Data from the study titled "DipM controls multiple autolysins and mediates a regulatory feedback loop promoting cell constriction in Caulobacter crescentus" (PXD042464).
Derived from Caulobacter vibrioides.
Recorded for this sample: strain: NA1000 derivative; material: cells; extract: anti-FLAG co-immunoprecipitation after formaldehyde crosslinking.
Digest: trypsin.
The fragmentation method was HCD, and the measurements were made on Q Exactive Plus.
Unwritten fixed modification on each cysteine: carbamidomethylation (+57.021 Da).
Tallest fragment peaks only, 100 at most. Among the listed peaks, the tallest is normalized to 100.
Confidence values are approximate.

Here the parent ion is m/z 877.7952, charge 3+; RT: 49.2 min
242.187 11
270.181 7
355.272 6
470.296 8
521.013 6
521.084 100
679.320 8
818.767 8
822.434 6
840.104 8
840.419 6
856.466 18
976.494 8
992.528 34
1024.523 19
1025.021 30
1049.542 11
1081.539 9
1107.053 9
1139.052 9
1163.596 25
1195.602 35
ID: IKLDNPGWYVRPTLIADTQAGM[Oxidation]R
Confidence in the match: 60%
Observed mass: 2630.364 Da
Peaks accounted for: 242.187 [b2]; 355.272 [b3]; 470.296 [b4]; 679.320 [y6]; 840.104 [y22+++]; 856.466 [precursor-CH4SO+++]; 992.528 [y18-CH4SO++]; 1024.523 [y18++]; 1025.021 [y18++ 13C]; 1049.542 [y19-CH4SO++]; 1081.539 [y19++]; 1107.053 [y20-CH4SO++]; 1139.052 [y20++]; 1163.596 [y21-CH4SO++]; 1195.602 [y21++]